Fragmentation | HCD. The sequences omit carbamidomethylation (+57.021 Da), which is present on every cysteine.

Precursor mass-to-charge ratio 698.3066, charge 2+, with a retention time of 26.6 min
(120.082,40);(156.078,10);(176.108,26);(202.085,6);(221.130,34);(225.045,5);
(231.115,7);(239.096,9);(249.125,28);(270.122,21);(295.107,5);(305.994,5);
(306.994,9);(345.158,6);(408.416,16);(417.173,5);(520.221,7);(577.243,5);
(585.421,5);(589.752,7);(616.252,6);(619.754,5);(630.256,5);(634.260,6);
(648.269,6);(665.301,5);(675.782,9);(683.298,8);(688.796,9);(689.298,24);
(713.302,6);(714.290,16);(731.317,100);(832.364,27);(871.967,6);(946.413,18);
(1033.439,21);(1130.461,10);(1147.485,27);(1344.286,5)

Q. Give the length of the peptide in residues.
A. A total of 12 residues.

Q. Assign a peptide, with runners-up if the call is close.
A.
* FTNSNTPNSYNH - 99%

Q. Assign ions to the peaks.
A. 731.317 (y6), 120.082 (imm F), 221.130 (a2), 249.125 (b2), 1147.485 (y10), 832.364 (y7), 689.298 (precursor-H2O²⁺), 270.122 (y2), 1033.439 (y9), 946.413 (y8), 714.290 (y6-NH3), 1130.461 (y10-NH3), 156.078 (y1), 231.115 (b2-H2O), 520.221 (y4), 713.302 (y6-H2O), 634.260 (y5), 202.085 (int(NS)), 345.158 (b3-H2O), 616.252 (y5-H2O), 648.269 (b6-NH3), 417.173 (int(TNSN)), 665.301 (b6)